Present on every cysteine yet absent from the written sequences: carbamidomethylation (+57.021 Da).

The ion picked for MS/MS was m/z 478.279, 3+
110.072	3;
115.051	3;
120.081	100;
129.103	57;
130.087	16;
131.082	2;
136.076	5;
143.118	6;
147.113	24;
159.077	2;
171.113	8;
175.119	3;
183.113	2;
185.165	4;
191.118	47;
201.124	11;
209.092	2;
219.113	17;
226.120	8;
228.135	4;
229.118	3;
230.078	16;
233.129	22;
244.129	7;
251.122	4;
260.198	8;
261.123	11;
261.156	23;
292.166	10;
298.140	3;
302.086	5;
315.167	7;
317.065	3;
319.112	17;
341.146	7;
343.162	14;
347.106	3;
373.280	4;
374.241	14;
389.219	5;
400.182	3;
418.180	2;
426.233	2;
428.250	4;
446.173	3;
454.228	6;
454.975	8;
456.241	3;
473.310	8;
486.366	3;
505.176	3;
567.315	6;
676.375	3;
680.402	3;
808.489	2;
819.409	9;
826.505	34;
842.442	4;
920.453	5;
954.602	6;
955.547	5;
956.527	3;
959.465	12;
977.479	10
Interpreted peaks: 147.11 is y1 +K | 260.20 is y2 +L | 373.28 is y3 +L | 486.37 is y4 +I | 826.51 is y7 +PQD | 954.60 is y8 +K | 219.11 is b2 +FA | 129.10 is y1-H2O | 130.09 is y1-NH3 | 808.49 is y7-H2O | 191.12 is a2 | 201.12 is int(DI-CO) | 226.12 is int(PQ) | 229.12 is int(DI) | 233.13 is int(PY-CO) | 261.12 is int(PY) | 292.17 is int(YK) | 341.15 is int(PQD) | 389.22 is int(PYK) | 454.23 is int(PQDI) | 567.32 is int(PQDIL) | 680.40 is int(PQDILL) | 120.08 is immonium F | 136.08 is immonium Y
Best hit: FAPYKPQDILLK (high)
Chemical formula: C70H109N15O17
Monoisotopic mass: 1431.8126 Da
Taxon: Homo sapiens
Neutral mass: 1431.815 Da

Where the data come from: Taxon: Homo sapiens. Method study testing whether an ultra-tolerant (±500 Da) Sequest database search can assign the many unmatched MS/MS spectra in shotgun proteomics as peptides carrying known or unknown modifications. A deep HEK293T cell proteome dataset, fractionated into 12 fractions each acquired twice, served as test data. Sample conditions: strain: HEK293T; material: cells; method: Q Exactive, data-dependent MS/MS. Digestion protease: trypsin. Note that fragmentation was by HCD.